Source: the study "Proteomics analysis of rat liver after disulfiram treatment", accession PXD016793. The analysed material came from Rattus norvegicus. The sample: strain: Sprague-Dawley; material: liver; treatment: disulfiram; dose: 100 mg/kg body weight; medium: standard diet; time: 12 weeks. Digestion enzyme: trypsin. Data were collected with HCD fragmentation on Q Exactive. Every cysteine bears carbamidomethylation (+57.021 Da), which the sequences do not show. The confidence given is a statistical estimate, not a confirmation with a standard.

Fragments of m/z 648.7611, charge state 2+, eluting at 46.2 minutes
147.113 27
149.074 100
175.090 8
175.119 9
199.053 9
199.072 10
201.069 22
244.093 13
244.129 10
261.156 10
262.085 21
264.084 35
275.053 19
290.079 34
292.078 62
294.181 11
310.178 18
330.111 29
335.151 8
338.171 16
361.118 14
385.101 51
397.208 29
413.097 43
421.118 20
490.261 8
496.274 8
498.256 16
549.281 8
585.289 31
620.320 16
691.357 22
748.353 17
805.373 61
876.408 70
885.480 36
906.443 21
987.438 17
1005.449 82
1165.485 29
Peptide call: MCEAGYSTSYK (90%)
Modifications: only the fixed ones
Chemical formula: C54H81N13O20S2
Precursor mass error: -6.6 ppm
Bond coverage: 10 of 10
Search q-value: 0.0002
Species: Rattus norvegicus
Order not shown by the fragments: none
Peaks accounted for: 147.11: y1, 262.09: internal-CE-CO, 264.08: a2, 290.08: internal-CE, 292.08: b2, 310.18: y2, 361.12: internal-CEA, 397.21: y3, 421.12: b3, 498.26: y4, 585.29: y5, 748.35: y6, 805.37: y7, 876.41: y8, 987.44: y9-H2O, 1005.45: y9, 1165.49: y10